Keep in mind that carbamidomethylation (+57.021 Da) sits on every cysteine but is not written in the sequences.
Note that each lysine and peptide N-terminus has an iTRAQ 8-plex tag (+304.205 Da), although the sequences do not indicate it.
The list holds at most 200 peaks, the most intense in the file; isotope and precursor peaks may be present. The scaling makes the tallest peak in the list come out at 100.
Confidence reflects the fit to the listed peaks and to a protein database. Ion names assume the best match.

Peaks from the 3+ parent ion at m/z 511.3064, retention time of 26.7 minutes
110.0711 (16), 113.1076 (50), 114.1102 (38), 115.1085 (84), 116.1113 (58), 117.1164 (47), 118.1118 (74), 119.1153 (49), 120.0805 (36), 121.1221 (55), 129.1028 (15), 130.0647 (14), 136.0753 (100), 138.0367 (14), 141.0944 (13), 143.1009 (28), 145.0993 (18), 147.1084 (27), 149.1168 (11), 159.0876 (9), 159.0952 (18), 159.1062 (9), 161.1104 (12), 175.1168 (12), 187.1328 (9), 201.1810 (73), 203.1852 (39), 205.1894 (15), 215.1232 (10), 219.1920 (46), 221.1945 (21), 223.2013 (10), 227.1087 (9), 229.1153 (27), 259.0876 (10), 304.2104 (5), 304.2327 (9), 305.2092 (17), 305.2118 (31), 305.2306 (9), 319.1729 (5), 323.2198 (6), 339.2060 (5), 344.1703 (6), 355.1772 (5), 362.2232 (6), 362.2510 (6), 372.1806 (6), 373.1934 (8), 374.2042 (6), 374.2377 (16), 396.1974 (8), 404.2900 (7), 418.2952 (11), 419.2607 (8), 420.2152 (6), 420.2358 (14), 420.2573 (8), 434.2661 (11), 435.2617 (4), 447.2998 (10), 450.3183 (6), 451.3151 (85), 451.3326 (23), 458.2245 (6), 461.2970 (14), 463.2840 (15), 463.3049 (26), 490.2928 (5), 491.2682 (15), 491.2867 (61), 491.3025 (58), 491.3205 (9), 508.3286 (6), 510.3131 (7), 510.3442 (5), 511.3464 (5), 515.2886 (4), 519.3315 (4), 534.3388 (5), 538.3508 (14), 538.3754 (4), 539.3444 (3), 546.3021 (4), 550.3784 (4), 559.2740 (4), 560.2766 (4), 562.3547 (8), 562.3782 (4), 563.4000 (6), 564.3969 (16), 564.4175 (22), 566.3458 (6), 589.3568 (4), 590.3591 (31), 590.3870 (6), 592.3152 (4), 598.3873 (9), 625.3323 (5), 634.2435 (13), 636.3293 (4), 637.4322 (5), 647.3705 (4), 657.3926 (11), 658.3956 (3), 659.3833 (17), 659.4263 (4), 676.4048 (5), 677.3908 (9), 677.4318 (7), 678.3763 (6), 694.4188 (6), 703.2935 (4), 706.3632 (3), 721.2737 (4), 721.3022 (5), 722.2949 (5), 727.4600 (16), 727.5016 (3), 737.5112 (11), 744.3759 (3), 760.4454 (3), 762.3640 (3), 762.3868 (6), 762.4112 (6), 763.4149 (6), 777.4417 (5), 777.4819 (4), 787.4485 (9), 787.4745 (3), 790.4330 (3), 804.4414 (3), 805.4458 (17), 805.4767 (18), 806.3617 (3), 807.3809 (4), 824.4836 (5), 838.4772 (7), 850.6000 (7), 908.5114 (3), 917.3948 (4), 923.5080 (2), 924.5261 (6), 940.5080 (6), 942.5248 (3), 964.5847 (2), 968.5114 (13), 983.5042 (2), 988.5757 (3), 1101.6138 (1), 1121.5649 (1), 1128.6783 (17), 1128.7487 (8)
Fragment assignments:
| m/z | ion |
|---|---|
| 451.32 | y1 |
| 564.40 | y2 |
| 727.46 | y3 |
| 491.29 | b1 |
| 590.36 | b2 |
| 677.39 | b3 |
| 805.45 | b4 |
| 968.51 | b5 |
| 838.48 | y4-NH3 |
| 924.53 | y5-H2O |
| 659.38 | b3-H2O |
| 787.45 | b4-H2O |
| 562.35 | a2 |
| 940.51 | a5 |
| 136.08 | immonium Y |
| 305.21 | tag ion |
| 113.11 | reporter |
| 114.11 | reporter |
| 115.11 | reporter |
| 116.11 | reporter |
| 117.12 | reporter |
| 118.11 | reporter |
| 119.12 | reporter |
| 121.12 | reporter |
Best hit: WVSQYIK
Assignment confidence: 99%
Alternative assignments: none found
Modifications: only the fixed ones
Formula: C59[13C]14H114N16[15N]2O17
Calculated monoisotopic mass: 1530.9020 Da
Error: -3.0 ppm
Bond coverage: 6 of 6
Stretches of unproven order: none

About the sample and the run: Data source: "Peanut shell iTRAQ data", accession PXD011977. organism=Arachis hypogaea. Sample conditions: run type: fraction series; material: shell; extract: high-pH reversed-phase peptide fraction; itraq channels: mixed treatment conditions. Digestion was done with trypsin. MS/MS acquired on TripleTOF 5600.